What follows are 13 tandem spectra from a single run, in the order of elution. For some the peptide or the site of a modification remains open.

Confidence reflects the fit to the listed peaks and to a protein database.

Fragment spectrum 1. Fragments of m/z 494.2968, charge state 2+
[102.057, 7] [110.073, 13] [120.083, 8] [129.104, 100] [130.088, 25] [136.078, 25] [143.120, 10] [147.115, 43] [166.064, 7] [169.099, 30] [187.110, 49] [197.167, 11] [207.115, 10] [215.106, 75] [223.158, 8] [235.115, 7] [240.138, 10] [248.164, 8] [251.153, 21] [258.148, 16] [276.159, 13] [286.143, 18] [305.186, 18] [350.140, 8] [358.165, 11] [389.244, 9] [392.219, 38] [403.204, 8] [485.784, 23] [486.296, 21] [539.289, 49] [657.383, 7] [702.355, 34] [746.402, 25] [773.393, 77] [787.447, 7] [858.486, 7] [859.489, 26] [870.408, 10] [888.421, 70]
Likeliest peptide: KAMGIPIEK via the M+1 peak (0.90)
Matched intensity: 28% | Order not fixed by the main ion series: M3-I5
Fragment ions:
147.115 y1
276.159 y2
389.244 y3
486.296 y4
787.447 y7
858.486 y8
129.104 y1-18
130.088 y1-17
258.148 y2-18
102.057 E immonium
859.489 y8+i

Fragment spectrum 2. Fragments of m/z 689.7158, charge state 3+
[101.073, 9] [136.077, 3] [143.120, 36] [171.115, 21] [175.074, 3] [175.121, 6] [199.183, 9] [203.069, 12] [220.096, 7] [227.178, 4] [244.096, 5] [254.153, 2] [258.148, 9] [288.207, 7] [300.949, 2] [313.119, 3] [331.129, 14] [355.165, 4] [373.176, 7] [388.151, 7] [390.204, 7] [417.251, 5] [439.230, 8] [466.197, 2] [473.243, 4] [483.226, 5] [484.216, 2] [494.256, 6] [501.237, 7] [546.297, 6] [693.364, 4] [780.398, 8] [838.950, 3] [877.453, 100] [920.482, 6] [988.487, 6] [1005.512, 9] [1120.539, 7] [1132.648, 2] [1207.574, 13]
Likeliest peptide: ILYGMNELGVTPDKPYKK via the M+1 peak (0.30)
Fragment ions:
1132.648 y10
838.950 y15(2+)
920.482 y16(2+)
227.178 b2
199.183 a2
136.077 Y immonium

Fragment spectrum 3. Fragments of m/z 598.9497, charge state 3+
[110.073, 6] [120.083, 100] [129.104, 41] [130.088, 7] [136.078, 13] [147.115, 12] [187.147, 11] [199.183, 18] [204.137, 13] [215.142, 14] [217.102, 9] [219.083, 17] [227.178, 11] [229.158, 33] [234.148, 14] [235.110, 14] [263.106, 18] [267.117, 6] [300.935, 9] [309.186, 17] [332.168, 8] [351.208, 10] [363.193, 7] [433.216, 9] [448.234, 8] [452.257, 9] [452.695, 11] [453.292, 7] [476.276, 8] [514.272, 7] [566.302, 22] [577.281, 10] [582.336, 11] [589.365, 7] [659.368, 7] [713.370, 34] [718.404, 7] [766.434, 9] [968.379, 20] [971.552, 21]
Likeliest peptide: M[Oxidation]FEKEDGDIFNTFGK via the M+1 peak (0.99)
Matched intensity: 48% | Order not fixed by the main ion series: M1-D8
Fragment ions:
147.115 y1
204.137 y2
351.208 y3
452.257 y4
566.302 y5
713.370 y6
968.379 b8
129.104 y1-18
130.088 y1-17
267.117 a2
577.281 precursor-64(3+)
433.216 internal GDIF
120.083 F immonium

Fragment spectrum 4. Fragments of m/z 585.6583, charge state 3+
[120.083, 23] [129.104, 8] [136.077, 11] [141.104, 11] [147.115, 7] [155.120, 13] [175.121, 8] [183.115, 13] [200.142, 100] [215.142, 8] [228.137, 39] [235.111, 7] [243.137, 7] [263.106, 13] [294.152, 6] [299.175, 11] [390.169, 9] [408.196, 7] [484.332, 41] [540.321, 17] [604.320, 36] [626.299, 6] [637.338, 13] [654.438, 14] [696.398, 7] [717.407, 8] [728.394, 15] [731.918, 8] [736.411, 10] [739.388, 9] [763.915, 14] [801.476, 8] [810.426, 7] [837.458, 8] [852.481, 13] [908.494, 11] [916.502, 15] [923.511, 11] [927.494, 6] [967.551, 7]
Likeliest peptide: NIAPYEVHLIPVNM[Oxidation]K via the M+1 peak (0.99)
Matched intensity: 56% | Order not fixed by the main ion series: N1-I2, P4-V7, H8-L9, P11-V12
Fragment ions:
147.115 y1
294.152 y2
408.196 y3
604.320 y5
717.407 y6
967.551 y8
728.394 y12(2+)
763.915 y13(2+)
228.137 b2
299.175 b3
129.104 y1-18
540.321 y5-64
696.398 y12-64(2+)
731.918 y13-64(2+)
200.142 a2
390.169 internal PYE
626.299 internal PYEVH
739.388 internal PYEVHL
136.077 Y immonium

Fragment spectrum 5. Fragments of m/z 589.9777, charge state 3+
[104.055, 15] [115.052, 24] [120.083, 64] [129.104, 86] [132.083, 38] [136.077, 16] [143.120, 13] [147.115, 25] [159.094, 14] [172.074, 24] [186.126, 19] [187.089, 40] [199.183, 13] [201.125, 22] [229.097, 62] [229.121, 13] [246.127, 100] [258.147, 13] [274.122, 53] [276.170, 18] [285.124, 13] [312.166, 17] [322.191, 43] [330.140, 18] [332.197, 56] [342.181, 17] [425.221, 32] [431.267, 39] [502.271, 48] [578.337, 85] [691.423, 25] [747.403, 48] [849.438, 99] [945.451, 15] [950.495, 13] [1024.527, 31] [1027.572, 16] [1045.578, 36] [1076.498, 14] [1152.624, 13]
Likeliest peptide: SWNNLKSDMIFVGQK via the M+1 peak (0.99)
Matched intensity: 57% | Order not fixed by the main ion series: S1-W2, N3-L5, S7-D8, G13-Q14
Fragment ions:
147.115 y1
332.197 y3
431.267 y4
578.337 y5
691.423 y6
1024.527 y9
1152.624 y10
747.403 y13(2+)
274.122 b2
945.451 b8
1076.498 b9
129.104 y1-18
258.147 y2-17
246.127 a2
229.097 internal NN
342.181 internal NNL
104.055 M immonium
120.083 F immonium
159.094 W immonium

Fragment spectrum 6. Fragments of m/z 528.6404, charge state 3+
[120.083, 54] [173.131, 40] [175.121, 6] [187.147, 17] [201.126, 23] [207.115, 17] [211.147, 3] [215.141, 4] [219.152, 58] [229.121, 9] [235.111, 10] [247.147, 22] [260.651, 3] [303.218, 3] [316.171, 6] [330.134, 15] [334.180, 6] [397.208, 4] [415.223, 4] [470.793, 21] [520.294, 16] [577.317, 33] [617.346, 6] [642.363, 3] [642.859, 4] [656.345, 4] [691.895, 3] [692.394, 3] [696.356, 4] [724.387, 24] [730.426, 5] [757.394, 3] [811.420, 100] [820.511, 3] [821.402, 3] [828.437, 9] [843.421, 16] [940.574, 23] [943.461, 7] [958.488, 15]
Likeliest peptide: SLVDDIPLIQGEKR via the M+1 peak (0.99)
Matched intensity: 23% | Order not fixed by the main ion series: S1-L2, D5-I6, P7-L8, Q10-E12
Fragment ions:
175.121 y1
303.218 y2
617.346 y5
730.426 y6
940.574 y8
470.793 y8(2+)
642.363 y11(2+)
691.895 y12(2+)
201.126 b2
415.223 b4
173.131 a2
642.859 y11(2+)+i
692.394 y12(2+)+i

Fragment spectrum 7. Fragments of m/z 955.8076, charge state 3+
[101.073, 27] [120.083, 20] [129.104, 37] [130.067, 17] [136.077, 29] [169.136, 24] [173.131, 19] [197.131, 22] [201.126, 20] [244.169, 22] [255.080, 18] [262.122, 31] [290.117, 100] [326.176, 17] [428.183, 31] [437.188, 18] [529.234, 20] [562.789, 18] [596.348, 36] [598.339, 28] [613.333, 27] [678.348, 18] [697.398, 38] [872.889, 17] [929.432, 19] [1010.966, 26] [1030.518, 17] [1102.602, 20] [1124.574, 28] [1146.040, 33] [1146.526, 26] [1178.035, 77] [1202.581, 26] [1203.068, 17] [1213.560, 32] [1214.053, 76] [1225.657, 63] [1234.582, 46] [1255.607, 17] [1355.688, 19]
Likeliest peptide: not identified

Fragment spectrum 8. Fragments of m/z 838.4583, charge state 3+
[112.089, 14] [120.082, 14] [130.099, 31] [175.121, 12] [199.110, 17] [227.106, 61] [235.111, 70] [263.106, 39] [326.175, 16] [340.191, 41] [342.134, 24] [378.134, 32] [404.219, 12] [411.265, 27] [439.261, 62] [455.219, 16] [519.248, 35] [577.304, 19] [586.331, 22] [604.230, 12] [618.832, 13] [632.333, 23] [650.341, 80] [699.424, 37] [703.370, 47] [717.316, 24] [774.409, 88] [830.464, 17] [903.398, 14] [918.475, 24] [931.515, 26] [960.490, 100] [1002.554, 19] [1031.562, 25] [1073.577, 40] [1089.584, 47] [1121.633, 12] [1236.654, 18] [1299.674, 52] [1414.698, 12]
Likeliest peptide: LNDKLPETIETQVLNNLSVESR via the M+1 peak (0.55)
Fragment ions:
175.121 y1
577.304 y5
918.475 y8
1031.562 y9
1236.654 b11-18
618.832 b11-18(2+)
112.089 R-17 immonium

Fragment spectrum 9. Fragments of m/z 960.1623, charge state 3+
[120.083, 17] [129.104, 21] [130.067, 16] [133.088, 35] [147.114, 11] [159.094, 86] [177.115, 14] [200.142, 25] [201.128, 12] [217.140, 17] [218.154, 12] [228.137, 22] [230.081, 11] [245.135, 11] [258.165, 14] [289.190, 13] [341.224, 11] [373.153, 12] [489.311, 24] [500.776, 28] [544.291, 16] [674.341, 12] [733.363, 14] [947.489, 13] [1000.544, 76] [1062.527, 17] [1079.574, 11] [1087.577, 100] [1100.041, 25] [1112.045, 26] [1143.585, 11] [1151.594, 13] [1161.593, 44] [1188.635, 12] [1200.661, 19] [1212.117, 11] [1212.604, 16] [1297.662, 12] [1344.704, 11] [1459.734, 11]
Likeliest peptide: DNFDKLTLDVWADGSISPEDAVSLAAK via the M+1 peak (0.99)
Matched intensity: 70% | Order not fixed by the main ion series: D1-N2, F3-L6, T7-L8, G14-S15, P18-V22, S23-L24
Fragment ions:
147.114 y1
218.154 y2
289.190 y3
489.311 y5
1000.544 y10
500.776 y10(2+)
1087.577 y11
544.291 y11(2+)
1200.661 y12
1344.704 y14
1459.734 y15
230.081 b2
733.363 b6
947.489 b8
1062.527 b9
1161.593 b10
674.341 b11(2+)
129.104 y1-18
200.142 y2-18
201.128 y2-17
1143.585 b10-18
373.153 internal WAD
120.083 F immonium
159.094 W immonium

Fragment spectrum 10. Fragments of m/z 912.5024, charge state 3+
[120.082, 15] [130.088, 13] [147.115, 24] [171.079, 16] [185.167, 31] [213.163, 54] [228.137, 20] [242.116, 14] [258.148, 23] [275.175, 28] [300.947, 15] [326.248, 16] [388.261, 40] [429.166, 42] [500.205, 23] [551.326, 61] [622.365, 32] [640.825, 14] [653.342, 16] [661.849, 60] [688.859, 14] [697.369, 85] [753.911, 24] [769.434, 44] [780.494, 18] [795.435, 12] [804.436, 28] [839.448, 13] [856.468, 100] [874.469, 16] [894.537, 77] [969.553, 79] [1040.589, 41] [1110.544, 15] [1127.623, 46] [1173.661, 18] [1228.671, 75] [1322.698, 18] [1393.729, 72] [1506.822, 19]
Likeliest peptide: VLIFGHLNPDTDAITSAISFAYLQK via the M+1 peak (0.99)
Matched intensity: 93% | Order not fixed by the main ion series: V1-L2, F4-L7, P9-D12
Fragment ions:
147.115 y1
275.175 y2
388.261 y3
551.326 y4
622.365 y5
769.434 y6
856.468 y7
969.553 y8
1040.589 y9
1127.623 y10
1228.671 y11
213.163 b2
326.248 b3
780.494 b7
894.537 b8
1322.698 b12
661.849 b12(2+)
1393.729 b13
697.369 b13(2+)
1506.822 b14
753.911 b14(2+)
804.436 b15(2+)
130.088 y1-17
258.148 y2-17
839.448 y7-17
653.342 b12-17(2+)
688.859 b13-17(2+)
795.435 b15-18(2+)
874.469 b17-18(2+)
185.167 a2
228.137 internal LN
429.166 internal PDTD
500.205 internal PDTDA
120.082 F immonium

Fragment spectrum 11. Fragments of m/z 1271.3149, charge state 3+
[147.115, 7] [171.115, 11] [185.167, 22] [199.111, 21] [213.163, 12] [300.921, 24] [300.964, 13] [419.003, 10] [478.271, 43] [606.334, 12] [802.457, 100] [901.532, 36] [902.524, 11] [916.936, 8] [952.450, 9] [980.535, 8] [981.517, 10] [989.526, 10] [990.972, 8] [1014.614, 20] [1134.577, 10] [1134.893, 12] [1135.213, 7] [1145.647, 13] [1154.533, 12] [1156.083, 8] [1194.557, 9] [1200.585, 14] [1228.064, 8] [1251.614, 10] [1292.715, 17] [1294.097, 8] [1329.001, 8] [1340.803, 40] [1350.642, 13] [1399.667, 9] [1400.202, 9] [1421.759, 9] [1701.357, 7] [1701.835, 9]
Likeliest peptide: VLPTPMM[Oxidation]NIIN[Ammonia-loss]GGSHSDAPIAFQEFMIVPVGAPSFK (0.15); alternatively VLPTPM[Oxidation]MNIIN[Ammonia-loss]GGSHSDAPIAFQEFMIVPVGAPSFK (0.15)
Fragment ions for the leading candidate:
147.115 y1
478.271 y4
606.334 y6
802.457 y8
901.532 y9
1014.614 y10
1145.647 y11
1292.715 y12
1421.759 y13
989.526 y18(2+)
1400.202 y27(2+)
1701.357 y32(2+)
213.163 b2
1399.667 b26(2+)
980.535 y18-18(2+)
1251.614 b24-18(2+)
185.167 a2
171.115 internal PT-28
199.111 internal PT

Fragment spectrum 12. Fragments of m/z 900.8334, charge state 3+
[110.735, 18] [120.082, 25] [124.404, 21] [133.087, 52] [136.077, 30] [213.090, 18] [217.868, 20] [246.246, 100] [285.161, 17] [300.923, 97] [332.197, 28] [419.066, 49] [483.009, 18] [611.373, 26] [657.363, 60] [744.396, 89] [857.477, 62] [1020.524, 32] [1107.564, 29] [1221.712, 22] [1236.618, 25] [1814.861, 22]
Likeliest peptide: LRSPELLILDALEESYISPDLANK via the M+1 peak (0.90)
Matched intensity: 49% | Order not fixed by the main ion series: L1-A11, L12-E13, P19-L21, A22-K24
Fragment ions:
332.197 y3
657.363 y6
744.396 y7
857.477 y8
1020.524 y9
1107.564 y10
1236.618 y11
1221.712 b11
611.373 b11(2+)
213.090 internal PD
136.077 Y immonium

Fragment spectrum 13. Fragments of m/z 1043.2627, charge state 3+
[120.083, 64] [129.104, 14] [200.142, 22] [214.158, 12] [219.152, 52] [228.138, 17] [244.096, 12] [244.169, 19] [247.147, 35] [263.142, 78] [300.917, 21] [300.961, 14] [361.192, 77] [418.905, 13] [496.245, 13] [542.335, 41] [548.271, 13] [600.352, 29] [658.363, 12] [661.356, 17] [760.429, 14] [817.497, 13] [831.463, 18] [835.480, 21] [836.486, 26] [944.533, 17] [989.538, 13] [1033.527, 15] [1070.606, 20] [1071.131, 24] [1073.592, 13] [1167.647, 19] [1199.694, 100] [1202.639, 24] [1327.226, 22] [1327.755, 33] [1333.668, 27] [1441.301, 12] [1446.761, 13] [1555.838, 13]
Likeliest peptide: FVNLNGDLITSLGLINEIPLGDFKPGQIK via the M+2 peak (0.50); alternatively FVNLN[Deamidated]GDLITSLGLINEIPLGDFKPGQIK via the M+1 peak (0.40)
Fragment ions for the leading candidate:
542.335 y5
817.497 y7
989.538 y9
1199.694 y11
600.352 y11(2+)
1555.838 y14
1070.606 y20(2+)
247.147 b2
361.192 b3
129.104 y1-18
219.152 a2
200.142 internal NL-28
228.138 internal NL
244.096 internal NE
658.363 internal PLGDFK
120.083 F immonium

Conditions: The sample: material: bacterial cells; medium: meat simulation medium; time: exponential growth phase. Digest: trypsin. Mass spectrometer Q Exactive HF-X, fragmentation HCD.